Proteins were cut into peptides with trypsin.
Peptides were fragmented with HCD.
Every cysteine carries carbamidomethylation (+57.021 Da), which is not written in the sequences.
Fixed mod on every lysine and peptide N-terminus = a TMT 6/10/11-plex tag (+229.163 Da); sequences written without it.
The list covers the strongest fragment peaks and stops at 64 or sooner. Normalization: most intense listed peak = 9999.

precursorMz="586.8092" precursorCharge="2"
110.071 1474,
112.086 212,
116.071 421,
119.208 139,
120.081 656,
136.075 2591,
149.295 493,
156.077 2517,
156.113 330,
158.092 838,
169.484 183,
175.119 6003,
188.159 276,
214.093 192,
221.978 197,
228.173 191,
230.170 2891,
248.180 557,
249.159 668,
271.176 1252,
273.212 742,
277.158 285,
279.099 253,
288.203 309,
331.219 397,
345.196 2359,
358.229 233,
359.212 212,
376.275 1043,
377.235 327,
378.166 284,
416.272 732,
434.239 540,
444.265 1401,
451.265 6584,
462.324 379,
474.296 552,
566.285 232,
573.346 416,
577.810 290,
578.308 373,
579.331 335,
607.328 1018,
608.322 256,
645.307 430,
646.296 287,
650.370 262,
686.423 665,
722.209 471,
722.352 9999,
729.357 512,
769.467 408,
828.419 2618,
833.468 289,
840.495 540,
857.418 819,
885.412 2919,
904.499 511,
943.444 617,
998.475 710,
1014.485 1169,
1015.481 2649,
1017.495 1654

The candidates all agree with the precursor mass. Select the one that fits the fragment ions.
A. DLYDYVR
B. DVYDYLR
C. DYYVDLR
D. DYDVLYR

Answer: B
The b and y ions that match come to 3 for A, 11 for B, 5 for C and 5 for D.

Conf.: 99%
Peak identities: 112.086 -> Imm-R-NH3 | 136.075 -> Imm-Y | 158.092 -> y1-NH3 | 175.119 -> y1 | 230.170 -> tag ion | 271.176 -> y2-NH3 | 279.099 -> internal-YD | 288.203 -> y2 | 345.196 -> b1 | 378.166 -> internal-VYD | 416.272 -> a2 | 434.239 -> y3-NH3 | 444.265 -> b2 | 451.265 -> y3 | 566.285 -> y4 | 577.810 -> precursor-H2O++ | 578.308 -> precursor-H2O++ iso1 | 579.331 -> a3 | 607.328 -> b3 | 722.352 -> b4 | 729.357 -> y5 | 828.419 -> y6 | 857.418 -> a5 | 885.412 -> b5